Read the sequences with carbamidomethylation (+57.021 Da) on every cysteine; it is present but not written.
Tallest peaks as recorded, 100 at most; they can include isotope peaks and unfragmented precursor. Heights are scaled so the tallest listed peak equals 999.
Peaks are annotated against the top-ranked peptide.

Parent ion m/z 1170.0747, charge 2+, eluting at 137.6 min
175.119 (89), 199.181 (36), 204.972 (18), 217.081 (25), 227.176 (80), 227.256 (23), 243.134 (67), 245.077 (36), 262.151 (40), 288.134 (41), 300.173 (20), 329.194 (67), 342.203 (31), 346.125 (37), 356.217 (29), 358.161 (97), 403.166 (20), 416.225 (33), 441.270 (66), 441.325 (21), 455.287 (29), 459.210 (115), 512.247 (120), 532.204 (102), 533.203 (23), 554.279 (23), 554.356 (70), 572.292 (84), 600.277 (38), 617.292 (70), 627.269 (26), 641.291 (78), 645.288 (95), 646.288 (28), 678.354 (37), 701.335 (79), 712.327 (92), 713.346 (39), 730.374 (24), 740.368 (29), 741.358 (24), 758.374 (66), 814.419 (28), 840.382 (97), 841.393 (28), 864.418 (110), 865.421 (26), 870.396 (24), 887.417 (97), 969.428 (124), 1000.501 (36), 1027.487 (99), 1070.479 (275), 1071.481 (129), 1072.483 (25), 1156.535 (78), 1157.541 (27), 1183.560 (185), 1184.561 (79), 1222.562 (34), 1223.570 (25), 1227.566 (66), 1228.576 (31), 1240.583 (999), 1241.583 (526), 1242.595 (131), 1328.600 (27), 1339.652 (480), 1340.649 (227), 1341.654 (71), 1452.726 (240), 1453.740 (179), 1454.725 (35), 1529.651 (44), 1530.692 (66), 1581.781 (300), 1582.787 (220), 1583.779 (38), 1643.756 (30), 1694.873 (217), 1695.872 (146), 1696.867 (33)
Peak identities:
ion	m/z
y1	175.119
int. TD	217.081
int. EL	243.134
int. DE	245.077
y2	262.151
b2	288.134
int. ELV	342.203
int. TDE	346.125
int. ELL	356.217
int. DEL	358.161
b3	403.166
int. LELV	455.287
int. TDEL	459.210
y4	512.247
b4	532.204
b4 isotope	533.203
a5	617.292
y5	641.291
b5	645.288
b5 isotope	646.288
y6	712.327
a6	730.374
b6-H2O	740.368
b6	758.374
y7	840.382
y7 isotope	841.393
b7	887.417
y8	969.428
b8	1000.501
y9	1070.479
y9 isotope	1071.481
y9 2nd isotope	1072.483
y10	1183.560
y10 isotope	1184.561
y11-H2O	1222.562
y11-H2O isotope	1223.570
y11	1240.583
y11 isotope	1241.583
y11 2nd isotope	1242.595
y12	1339.652
y12 isotope	1340.649
y12 2nd isotope	1341.654
y13	1452.726
y13 isotope	1453.740
y14	1581.781
y14 isotope	1582.787
y14 2nd isotope	1583.779
y15	1694.873
y15 isotope	1695.872
y15 2nd isotope	1696.867
Potential peptides:
* WTDELLELVGLTEQAESYSR [99%]
Modified residues: none | Monoisotopic mass: 2338.1329 Da | Precursor mass error: +0.8 ppm | Intensity explained: 81% | Backbone bonds with an ion: 17 of 19 | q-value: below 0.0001 | Taxon: Paracoccus denitrificans | Measured neutral mass: 2338.135 Da
Likely also present: LIVDLIYEGGIANMNYSISNTAEYGEYVSGPR (3+, m/z 1170.24): b2 227.176, y3 329.194, y4 416.225, b4 441.270, b5 554.356, y6 678.354, y8 864.418, y9 1027.487, y10 1156.535, y11 1227.566

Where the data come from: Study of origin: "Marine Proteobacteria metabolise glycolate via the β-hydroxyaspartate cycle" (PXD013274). Biological source: Paracoccus denitrificans PD1222. Recorded for this sample: strain: PD1222; material: cells; time: mid-exponential phase; extract: SDS lysate, tryptic peptides (SP3). The protein sample was treated with trypsin for digestion. The peptides were measured on Q Exactive.